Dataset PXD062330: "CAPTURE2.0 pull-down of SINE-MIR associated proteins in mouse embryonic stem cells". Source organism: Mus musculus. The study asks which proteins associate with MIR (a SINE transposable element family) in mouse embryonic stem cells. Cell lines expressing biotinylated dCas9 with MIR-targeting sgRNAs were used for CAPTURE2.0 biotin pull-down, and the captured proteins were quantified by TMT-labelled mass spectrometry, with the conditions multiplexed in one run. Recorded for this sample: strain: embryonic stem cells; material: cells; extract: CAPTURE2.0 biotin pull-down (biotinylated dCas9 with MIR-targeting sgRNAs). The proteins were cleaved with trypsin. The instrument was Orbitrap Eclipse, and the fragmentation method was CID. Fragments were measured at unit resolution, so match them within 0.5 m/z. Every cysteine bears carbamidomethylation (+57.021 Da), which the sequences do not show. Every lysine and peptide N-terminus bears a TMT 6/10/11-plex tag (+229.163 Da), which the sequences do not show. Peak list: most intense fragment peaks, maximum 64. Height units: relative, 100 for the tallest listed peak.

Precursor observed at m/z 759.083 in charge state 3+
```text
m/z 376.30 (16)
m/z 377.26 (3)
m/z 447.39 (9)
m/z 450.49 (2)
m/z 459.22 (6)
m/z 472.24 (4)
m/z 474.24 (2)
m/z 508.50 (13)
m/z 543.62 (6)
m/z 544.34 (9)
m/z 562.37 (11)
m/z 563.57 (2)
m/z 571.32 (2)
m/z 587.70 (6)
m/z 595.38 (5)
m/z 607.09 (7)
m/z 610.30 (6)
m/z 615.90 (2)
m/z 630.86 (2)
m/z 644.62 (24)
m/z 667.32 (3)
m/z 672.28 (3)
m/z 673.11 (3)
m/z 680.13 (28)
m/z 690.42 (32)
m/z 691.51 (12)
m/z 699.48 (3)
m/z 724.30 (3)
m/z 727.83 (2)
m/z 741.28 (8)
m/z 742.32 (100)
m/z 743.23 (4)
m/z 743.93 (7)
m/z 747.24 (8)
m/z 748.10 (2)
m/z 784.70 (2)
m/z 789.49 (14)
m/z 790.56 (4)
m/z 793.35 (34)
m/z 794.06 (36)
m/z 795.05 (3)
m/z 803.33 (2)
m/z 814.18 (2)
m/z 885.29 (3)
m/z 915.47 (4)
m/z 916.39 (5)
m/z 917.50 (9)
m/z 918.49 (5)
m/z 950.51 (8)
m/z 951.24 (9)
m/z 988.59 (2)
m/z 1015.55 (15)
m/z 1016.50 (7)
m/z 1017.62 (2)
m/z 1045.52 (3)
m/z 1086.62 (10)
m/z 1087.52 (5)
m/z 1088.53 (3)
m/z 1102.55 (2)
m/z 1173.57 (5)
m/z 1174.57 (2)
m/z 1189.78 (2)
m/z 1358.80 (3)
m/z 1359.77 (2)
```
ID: MIAEELVASGGAQVQDAK
How sure: very strong
Not ruled out: nothing close
Cleavages seen: 13 of 17
Source protein: Leucine-rich repeat and WD repeat-containing protein 1 (LRWD1, Q8BUI3)
Protein positions: 194-211
Precursor neutral mass: 2274.227 Da
Order not fixed by the main ion series: M1-I2, A3-E5, L6-V7
Annotation: 376.30 -> y(1), 377.26 -> y(1) M+1, 447.39 -> y(2), 474.24 -> b(2), 508.50 -> b(7)++, 544.34 -> y(3)-H2O, 562.37 -> y(3), 563.57 -> y(3) M+1, 595.38 -> y(10)++, 615.90 -> b(10)++, 630.86 -> y(11)++, 644.62 -> b(11)++, 680.13 -> b(12)++, 690.42 -> y(4), 691.51 -> y(4) M+1, 743.93 -> b(13)++, 789.49 -> y(5), 790.56 -> y(5) M+1, 793.35 -> b(14)++, 803.33 -> b(5), 917.50 -> y(6), 918.49 -> y(6) M+1, 950.51 -> b(17)++, 988.59 -> y(7), 1015.55 -> b(7), 1016.50 -> b(7) M+1, 1045.52 -> y(8), 1086.62 -> b(8), 1087.52 -> b(8) M+1, 1102.55 -> y(9), 1173.57 -> b(9), 1174.57 -> b(9) M+1, 1189.78 -> y(10), 1358.80 -> b(12)